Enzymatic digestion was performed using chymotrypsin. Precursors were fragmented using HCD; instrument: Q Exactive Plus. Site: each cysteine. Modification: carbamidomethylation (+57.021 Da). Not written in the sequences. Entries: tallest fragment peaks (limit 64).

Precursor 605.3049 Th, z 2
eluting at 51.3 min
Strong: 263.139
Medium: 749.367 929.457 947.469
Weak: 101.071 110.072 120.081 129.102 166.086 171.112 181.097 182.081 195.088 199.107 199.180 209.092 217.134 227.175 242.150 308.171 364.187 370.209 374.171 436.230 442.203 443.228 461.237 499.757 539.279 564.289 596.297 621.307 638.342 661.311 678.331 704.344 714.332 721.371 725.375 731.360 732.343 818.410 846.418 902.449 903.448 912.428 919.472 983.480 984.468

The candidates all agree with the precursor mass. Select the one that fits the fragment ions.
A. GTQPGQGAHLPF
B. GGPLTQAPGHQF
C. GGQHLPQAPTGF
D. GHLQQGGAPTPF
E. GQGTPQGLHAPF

D, i.e. GHLQQGGAPTPF. Matches (b and y ions) = 3 for A, 2 for B, 1 for C, 13 for D and 3 for E.

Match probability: 99%
Marked peaks:
ion	m/z
Q immonium	101.071
H immonium	110.072
F immonium	120.081
y1	166.086
internal-PT-CO	171.112
internal-PT-H2O	181.097
b2	195.088
internal-PT	199.107
internal-LQ	242.150
y2	263.139
b3	308.171
y3	364.187
internal-LQQ	370.209
b4	436.230
y4-H2O	443.228
y4	461.237
b5	564.289
prec-H2O++	596.297
b6	621.307
b7-NH3	661.311
b7	678.331
a8	721.371
b8-H2O	731.360
b8-NH3	732.343
b8	749.367
b9	846.418
a10	919.472
b10-H2O	929.457
b10	947.469